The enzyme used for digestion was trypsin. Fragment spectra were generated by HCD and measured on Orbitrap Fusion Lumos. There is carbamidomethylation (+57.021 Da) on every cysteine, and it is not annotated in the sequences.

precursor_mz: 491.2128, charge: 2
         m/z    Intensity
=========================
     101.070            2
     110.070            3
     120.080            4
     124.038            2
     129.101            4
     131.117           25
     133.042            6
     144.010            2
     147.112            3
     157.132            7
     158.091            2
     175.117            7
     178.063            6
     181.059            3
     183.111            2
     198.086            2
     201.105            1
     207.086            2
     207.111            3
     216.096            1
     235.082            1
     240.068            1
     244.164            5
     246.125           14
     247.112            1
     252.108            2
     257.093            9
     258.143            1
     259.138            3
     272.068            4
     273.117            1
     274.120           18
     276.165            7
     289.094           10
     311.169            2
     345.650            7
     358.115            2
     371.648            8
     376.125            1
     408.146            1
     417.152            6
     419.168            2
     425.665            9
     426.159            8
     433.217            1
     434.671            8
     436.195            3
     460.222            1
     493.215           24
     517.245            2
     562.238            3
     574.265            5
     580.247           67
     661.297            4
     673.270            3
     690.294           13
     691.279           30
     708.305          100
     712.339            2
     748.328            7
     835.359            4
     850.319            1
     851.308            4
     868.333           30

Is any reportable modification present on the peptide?
Nope.

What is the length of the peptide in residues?
8 residues in total.

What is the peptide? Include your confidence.
#1 LCQSGCTR (99%)

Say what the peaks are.
- 708.305: y6
- 580.247: y5
- 868.333: y7
- 691.279: y6-17
- 493.215: y4
- 274.120: b2
- 246.125: a2
- 690.294: y6-18
- 289.094: internal-CQ
- 425.665: y7-18(2+)
- 426.159: y7-17(2+)
- 434.671: y7(2+)
- 345.650: y6-18(2+)
- 276.165: y2
- 175.117: y1
- 133.042: C(cam) immonium
- 851.308: y7-17
- 436.195: y3
- 259.138: y2-17
- 562.238: y5-18
- 101.070: Q immonium
- 198.086: internal-QS-18
- 419.168: y3-17
- 358.115: internal-CQS-18
- 158.091: y1-17
- 850.319: y7-18
- 216.096: internal-QS
- 376.125: internal-CQS
- 273.117: internal-QSG
- 247.112: y4(2+)

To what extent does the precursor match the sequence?
With a calculated m/z of 491.2157, the error comes to -5.8 ppm.

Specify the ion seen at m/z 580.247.
The annotation at m/z 580.247 is y5, which stands for the last 5 residues (SGCTR), charge 1+.

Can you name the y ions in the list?
y1, y2, y3, y4, y5, y6 and y7.